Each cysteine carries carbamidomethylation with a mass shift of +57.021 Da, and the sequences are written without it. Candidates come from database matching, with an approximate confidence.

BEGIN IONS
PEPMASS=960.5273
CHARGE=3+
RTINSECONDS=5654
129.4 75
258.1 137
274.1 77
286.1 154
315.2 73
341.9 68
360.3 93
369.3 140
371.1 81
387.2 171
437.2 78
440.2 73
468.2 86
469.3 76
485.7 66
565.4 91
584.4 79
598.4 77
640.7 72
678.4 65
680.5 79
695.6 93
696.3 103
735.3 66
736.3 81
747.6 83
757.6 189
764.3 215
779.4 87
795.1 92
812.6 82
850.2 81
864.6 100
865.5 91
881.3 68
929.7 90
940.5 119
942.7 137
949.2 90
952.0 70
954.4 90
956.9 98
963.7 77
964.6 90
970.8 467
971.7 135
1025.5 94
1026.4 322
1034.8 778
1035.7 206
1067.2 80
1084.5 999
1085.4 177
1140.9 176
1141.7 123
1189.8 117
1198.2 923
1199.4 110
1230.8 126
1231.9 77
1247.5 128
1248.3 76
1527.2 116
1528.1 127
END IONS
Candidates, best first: {"LGDTVNLVQGALTAPAKGGPFDAILVEGR": "highly likely"}
Elemental formula: C128H211N35O40
Mass error: +1.7 ppm
Bonds covered: 11 of 28
Taxon: Methylorubrum extorquens
Measured neutral mass: 2878.560 Da
Peak labels: 258.1 a3, 286.1 b3, 369.3 b4-H2O, 387.2 b4, 437.2 y8++, 468.2 b5-H2O, 695.6 b7-H2O, 696.3 b7-NH3, 757.6 y7, 764.3 y15++, 812.6 b8, 850.2 y17++, 940.5 b9, 970.8 y20++, 1034.8 y21++, 1084.5 y22++, 1140.9 y23++, 1230.8 y12, 1231.9 y12 iso1, 1247.5 y25++

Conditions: This sample is of Methylorubrum extorquens PA1 origin. Experimental condition: strain: PA1; material: bacterial cells. Proteins were cut into peptides with trypsin. Peptides were fragmented with HCD and the spectra were recorded on Orbitrap Fusion. Fragments were measured at unit resolution, so match them within 0.5 m/z.